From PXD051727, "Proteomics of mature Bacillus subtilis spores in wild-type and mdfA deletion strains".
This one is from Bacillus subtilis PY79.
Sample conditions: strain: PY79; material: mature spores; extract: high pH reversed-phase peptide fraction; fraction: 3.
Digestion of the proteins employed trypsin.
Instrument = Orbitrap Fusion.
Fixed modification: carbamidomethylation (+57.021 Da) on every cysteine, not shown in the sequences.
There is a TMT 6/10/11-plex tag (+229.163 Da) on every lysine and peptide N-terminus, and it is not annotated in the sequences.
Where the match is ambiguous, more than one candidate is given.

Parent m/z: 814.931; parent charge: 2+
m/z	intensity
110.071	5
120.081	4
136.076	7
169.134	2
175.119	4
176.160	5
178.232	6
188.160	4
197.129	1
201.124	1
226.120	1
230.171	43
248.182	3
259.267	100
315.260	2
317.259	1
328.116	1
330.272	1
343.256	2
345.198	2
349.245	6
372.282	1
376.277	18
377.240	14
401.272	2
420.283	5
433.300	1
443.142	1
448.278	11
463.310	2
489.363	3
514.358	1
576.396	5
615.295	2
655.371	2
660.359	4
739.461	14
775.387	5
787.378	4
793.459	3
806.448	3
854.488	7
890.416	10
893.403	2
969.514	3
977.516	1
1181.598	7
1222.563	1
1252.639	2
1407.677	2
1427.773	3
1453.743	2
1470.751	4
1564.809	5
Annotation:
- y1, 376.277
- y2, 489.363
- y3, 576.396
- y4, 739.461
- y5, 854.488
- y6, 969.514
- y8, 1181.598
- y9, 1252.639
- b1, 377.240
- b2, 448.278
- b4, 660.359
- b5, 775.387
- b6, 890.416
- a1, 349.245
- a2, 420.283
- int. PDD, 328.116
- int. PDDN(deam), 443.142
- immonium F, 120.081
- immonium Y, 136.076
- cleaved tag, 230.171
Best match: FAPDDN(deam)YSIK
Reliability: secure, 99%
PTMs: deamidation on N6
Calculated monoisotopic mass: 1627.8499 Da
Bond coverage: 8 of 9
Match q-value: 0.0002
Species: Bacillus subtilis
Precursor neutral mass: 1627.847 Da